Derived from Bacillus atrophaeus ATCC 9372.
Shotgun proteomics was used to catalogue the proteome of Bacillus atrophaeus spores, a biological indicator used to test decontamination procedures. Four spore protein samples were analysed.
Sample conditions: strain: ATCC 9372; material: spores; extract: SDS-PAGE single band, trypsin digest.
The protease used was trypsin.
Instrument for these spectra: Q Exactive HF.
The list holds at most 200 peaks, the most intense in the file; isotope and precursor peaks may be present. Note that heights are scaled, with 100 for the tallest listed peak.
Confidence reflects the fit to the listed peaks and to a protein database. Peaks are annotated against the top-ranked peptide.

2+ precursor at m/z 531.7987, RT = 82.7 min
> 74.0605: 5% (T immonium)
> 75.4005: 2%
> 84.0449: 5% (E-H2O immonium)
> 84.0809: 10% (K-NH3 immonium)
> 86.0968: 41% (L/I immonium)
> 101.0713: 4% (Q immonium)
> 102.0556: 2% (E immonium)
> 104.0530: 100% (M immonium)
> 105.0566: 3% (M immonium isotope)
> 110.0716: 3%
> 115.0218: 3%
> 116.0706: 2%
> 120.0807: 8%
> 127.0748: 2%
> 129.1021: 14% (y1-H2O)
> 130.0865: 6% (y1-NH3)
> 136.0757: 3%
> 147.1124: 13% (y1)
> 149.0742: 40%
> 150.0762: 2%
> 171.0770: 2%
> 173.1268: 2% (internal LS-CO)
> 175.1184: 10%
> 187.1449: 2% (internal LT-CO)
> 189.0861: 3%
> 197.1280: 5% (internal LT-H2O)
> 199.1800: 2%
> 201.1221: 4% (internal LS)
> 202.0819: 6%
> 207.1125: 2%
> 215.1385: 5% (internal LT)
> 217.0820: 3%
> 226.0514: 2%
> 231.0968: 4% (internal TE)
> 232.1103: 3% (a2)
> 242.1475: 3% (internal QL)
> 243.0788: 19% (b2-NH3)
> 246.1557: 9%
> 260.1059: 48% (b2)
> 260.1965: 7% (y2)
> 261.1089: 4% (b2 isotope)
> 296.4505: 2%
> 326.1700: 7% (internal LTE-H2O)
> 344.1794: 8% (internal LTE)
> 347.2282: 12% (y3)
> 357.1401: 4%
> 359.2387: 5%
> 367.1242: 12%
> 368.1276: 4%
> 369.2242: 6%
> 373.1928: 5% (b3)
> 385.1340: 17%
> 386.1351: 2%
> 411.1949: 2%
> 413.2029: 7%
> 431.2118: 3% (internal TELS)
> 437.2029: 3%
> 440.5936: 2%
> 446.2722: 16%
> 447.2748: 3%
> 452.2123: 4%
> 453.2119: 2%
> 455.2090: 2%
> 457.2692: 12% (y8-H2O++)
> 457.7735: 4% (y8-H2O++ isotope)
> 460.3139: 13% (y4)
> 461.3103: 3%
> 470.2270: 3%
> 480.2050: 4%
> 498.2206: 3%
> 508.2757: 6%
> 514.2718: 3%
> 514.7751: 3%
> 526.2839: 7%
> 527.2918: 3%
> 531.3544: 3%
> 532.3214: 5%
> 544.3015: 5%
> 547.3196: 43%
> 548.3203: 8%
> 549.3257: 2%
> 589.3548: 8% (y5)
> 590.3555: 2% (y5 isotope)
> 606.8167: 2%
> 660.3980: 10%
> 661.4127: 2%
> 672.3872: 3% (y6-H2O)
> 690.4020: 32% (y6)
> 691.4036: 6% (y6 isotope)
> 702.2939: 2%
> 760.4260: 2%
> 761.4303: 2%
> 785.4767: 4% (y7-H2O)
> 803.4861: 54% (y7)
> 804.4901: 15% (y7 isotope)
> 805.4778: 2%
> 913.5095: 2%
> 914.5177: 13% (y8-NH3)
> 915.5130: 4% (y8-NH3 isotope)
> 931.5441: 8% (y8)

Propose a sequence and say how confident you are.
MQLTELSIK
Confidence: 99%
Alternative assignments: none found

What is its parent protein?
Putative cysteine ligase BshC (bshC, A0ABN3Z9N7), residues 1 to 9.

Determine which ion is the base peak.
m/z 104.0530 is M immonium: the immonium ion of methionine.

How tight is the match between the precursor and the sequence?
Taking 531.7968 as the calculated m/z, the error equals +3.5 ppm.